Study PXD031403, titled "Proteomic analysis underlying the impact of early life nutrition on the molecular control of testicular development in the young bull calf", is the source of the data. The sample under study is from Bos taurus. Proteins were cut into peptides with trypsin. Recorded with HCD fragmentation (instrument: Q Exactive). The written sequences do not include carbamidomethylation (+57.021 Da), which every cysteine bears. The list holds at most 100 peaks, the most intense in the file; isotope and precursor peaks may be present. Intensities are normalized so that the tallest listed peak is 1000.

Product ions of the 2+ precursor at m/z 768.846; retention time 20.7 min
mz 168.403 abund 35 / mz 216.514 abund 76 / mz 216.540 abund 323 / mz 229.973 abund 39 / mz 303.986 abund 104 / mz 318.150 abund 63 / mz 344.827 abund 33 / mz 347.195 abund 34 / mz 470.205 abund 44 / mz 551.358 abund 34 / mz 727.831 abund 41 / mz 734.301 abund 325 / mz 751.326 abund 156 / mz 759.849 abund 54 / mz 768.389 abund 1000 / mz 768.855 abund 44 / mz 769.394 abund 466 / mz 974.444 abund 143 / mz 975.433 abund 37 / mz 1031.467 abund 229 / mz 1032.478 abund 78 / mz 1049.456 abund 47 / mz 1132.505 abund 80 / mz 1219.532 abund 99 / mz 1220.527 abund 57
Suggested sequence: LGM[+15.9949]STGPNSEEAAEK
Probability: 0.90
Other contenders: nothing close
Theoretical neutral mass: 1535.6774 Da
Bond coverage: 5 of 14
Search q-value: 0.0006
Protein's organism: Bos taurus
Precursor neutral mass: 1535.677 Da
Order not fixed by the main ion series: L1-M3, P7-A12, A13-K15
Fragment annotation:
* 1031.467 = y10
* 974.444 = y9
* 1219.532 = y12
* 1132.505 = y11
* 1032.478 = y10+i
* 318.150 = b3
* 1220.527 = y12+i
* 759.849 = p-H2O²⁺
* 347.195 = y3